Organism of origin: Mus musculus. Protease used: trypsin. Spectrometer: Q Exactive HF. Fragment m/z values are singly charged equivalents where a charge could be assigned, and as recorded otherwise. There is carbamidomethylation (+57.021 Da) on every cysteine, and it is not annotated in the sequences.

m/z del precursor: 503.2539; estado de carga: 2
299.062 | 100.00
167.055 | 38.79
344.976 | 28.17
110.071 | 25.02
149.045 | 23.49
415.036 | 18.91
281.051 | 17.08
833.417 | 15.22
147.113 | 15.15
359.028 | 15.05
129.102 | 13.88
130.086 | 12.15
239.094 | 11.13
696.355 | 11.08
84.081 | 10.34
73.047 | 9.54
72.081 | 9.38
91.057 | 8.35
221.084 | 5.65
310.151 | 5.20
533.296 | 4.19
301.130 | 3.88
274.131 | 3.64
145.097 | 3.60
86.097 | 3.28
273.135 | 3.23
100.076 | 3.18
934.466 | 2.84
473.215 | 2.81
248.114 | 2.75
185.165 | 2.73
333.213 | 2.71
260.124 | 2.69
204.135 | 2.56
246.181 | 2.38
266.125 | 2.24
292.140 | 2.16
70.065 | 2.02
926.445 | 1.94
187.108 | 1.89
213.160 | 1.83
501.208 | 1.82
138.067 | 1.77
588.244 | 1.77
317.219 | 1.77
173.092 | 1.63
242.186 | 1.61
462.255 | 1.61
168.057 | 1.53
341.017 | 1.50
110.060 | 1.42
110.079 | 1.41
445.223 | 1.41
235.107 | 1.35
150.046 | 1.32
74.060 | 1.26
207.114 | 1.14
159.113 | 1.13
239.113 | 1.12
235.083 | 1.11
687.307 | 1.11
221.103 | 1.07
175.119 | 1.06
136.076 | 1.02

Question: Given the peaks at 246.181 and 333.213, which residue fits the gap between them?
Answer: With a residue mass of 87.032, serine (S) matches the gap of 87.032.

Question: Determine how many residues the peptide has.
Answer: 9 residues.

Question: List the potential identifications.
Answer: ATHYAESVK - 0.99

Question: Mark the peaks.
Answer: 110.071 = immonium H, 833.417 = y7+, 147.113 = y1+, 129.102 = y1-H2O+, 130.086 = y1-NH3+, 696.355 = y6+, 84.081 = immonium K-NH3, 72.081 = immonium V, 310.151 = b3+, 533.296 = y5+, 145.097 = a2+, 934.466 = y8+, 473.215 = b4+, 333.213 = y3+, 246.181 = y2+, 292.140 = b3-H2O+, 501.208 = int HYAE, 173.092 = b2+, 462.255 = y4+, 445.223 = a4+, 74.060 = immonium T, 136.076 = immonium Y

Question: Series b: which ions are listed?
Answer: b2, b3 and b4.

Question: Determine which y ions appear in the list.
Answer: y1, y2, y3, y4, y5, y6, y7 and y8.

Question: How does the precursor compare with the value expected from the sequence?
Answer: Against the calculated m/z of 503.2536, the error is +0.5 ppm.